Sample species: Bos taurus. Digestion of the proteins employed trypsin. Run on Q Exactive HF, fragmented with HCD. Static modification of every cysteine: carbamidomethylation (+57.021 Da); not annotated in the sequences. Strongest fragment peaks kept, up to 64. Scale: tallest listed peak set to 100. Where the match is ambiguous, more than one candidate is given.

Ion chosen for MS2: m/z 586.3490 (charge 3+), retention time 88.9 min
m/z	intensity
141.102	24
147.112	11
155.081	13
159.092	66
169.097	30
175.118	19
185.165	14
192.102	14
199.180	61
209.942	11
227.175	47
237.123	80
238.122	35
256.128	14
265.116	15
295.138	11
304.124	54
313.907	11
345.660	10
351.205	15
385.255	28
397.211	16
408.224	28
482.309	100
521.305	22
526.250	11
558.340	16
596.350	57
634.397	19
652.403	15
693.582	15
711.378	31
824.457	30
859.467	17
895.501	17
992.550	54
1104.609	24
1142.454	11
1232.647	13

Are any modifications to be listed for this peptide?
Nope.

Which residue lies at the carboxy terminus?
R (arginine).

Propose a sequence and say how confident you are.
ILLGPGTLPALDNPPIR
Assignment confidence: almost certain
Other candidates: nothing close

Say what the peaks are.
{"internal PA-CO": 141.102, "internal GP": 155.081, "internal PA": 169.097, "y1": 175.118, "a2": 199.180, "b2": 227.175, "internal PGT": 256.128, "y3": 385.255, "internal PALD": 397.211, "y4": 482.309, "y5": 596.350, "b7-H2O": 634.397, "b7": 652.403, "y6": 711.378, "y7": 824.457, "y8": 895.501, "y9": 992.550}

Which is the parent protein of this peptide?
Transforming growth factor beta receptor type 3 (TGFBR3, A0A3Q1M0W4), residues 388 to 404.

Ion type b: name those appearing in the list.
b2 and b7.

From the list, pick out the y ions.
y1, y3, y4, y5, y6, y7, y8 and y9.